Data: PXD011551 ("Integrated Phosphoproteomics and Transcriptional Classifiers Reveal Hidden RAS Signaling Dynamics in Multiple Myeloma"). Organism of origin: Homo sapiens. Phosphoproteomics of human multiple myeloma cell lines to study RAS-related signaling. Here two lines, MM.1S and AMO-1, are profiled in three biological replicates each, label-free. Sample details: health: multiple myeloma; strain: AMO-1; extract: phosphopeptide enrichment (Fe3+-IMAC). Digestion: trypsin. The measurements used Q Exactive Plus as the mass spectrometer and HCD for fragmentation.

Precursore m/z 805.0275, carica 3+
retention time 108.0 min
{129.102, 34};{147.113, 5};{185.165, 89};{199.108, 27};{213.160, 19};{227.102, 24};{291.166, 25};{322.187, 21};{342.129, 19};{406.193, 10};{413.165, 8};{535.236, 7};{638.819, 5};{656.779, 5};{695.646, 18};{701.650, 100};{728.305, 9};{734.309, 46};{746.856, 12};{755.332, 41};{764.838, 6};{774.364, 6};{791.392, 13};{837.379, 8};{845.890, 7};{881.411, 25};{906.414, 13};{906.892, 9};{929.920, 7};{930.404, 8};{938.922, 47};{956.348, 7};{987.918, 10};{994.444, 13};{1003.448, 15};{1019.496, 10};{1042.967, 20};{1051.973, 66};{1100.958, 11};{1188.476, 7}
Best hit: VIPEDAS(+79.97)ESEEKLDQKEDGSK [0.90]; else VIPEDASES(+79.97)EEKLDQKEDGSK [0.10]
Same sequence; the site is what is uncertain.
Formula: C96H158N25O45P
Theoretical neutral mass: 2412.0581 Da
Mass error: +1.1 ppm
Share of listed intensity explained: 67%
Bond coverage: 12 of 20
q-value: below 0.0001
Source protein: Activity-dependent neuroprotector homeobox protein (ADNP, Q9H2P0)
Protein's organism: Homo sapiens
Neutral mass: 2412.061 Da
Peak identities (top candidate):
{129.102, 34} [y(1)-H2O];{147.113, 5} [y(1)];{185.165, 89} [a(2)];{199.108, 27} [int. PE-CO];{213.160, 19} [b(2)];{227.102, 24} [int. PE];{291.166, 25} [y(3)];{322.187, 21} [?];{342.129, 19} [int. PED];{406.193, 10} [y(4)];{413.165, 8} [int. PEDA];{535.236, 7} [y(5)];{638.819, 5} [y(11)^2+];{656.779, 5} [?];{695.646, 18} [?];{701.650, 100} [?];{728.305, 9} [?];{734.309, 46} [y(19)^3+];{746.856, 12} [y(13)^2+];{755.332, 41} [?];{764.838, 6} [?];{774.364, 6} [y(7)-NH3];{791.392, 13} [y(7)];{837.379, 8} [?];{845.890, 7} [y(15)-H3PO4^2+];{881.411, 25} [y(16)-H3PO4^2+];{906.414, 13} [y(8)];{906.892, 9} [?];{929.920, 7} [?];{930.404, 8} [y(16)^2+];{938.922, 47} [y(17)-H3PO4^2+];{956.348, 7} [?];{987.918, 10} [y(17)^2+];{994.444, 13} [?];{1003.448, 15} [y(18)-H3PO4^2+];{1019.496, 10} [y(9)];{1042.967, 20} [?];{1051.973, 66} [y(19)-H3PO4^2+];{1100.958, 11} [y(19)^2+];{1188.476, 7} [?]